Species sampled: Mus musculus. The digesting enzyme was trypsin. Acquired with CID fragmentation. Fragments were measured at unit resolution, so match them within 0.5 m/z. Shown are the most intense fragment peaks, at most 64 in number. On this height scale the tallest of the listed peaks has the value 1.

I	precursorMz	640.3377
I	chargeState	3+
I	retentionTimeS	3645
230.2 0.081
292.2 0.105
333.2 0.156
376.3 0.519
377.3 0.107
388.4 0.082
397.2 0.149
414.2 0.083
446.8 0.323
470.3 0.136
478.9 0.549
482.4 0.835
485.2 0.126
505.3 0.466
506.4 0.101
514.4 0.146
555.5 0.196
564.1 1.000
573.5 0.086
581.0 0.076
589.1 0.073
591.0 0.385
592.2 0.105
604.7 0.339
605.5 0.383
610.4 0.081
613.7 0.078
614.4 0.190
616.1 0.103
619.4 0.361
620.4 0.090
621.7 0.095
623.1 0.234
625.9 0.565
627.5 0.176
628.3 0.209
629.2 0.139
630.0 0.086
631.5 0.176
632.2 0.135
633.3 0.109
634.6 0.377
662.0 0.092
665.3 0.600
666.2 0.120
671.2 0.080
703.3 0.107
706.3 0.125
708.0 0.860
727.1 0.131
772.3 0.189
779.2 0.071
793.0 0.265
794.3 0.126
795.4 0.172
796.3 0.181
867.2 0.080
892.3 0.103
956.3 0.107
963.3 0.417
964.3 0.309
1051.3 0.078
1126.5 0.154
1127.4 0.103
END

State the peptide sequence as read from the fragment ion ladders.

The neutral mass of the precursor (m/z 640.3377, 3+) is 1917.991 Da.

Take water plus a proton (19.018) as the start and read the y series from the C-terminus:
y1 376.3: +357.3 = K(+229.16)
y2 505.3: +129.0 = E
y3 665.3: +160.0 = C(+57.02)
y5 956.3: +291.0 = tentatively C(+57.02) + M, or Q + Y, order unknown
MH+ minus the last y ion: 962.7 = a gap of unknown composition

b series, N-terminal residue first, counted from a proton (1.007):
b? 632.2: +631.2 = a gap of unknown composition
b? 779.2: +147.0 = F
b? 892.3: +113.1 = L/I
b? 963.3: +71.0 = A
b? 1126.5: +163.2 = Y

Across the two ladders, b 1126.5 to the complement of y 665.3: 128.2 = Q

These singly charged ions give only part of the sequence: <gap 631.2>FLAYQC[Carbamidomethyl]EK[TMT6plex]. Read L as L or I.

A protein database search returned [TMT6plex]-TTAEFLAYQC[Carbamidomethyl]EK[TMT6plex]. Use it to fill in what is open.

- [TMT6plex]-TTAE: calculated 631.338, observed 631.2
Whole peptide: calculated 1917.991 Da, measured 1917.991.

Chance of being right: 0.99
Peak annotations:
| m/z | ion |
|---|---|
| 564.1 | b8^2 |
| 708.0 | b10^2 |
| 482.4 | b7^2 |
| 665.3 | y3 |
| 478.9 | y5^2 |
| 376.3 | y1 |
| 505.3 | y2 |
| 963.3 | b7 |
| 634.6 | prec-H2O^3 |
| 446.8 | b6^2 |
| 964.3 | b7 M+1 |
| 628.3 | b9^2 |
| 772.3 | b11^2 |
| 795.4 | y11^2 |
| 333.2 | y3^2 |
| 1126.5 | b8 |
| 397.2 | y4^2 |
| 514.4 | y6^2 |
| 632.2 | b4 |
| 485.2 | b3-H2O |
| 666.2 | y3 M+1 |
| 377.3 | y1 M+1 |
| 956.3 | y5 |
| 892.3 | b6 |
| 1127.4 | b8 M+1 |
| 506.4 | y2 M+1 |
| 414.2 | b2-H2O |
| 779.2 | b5 |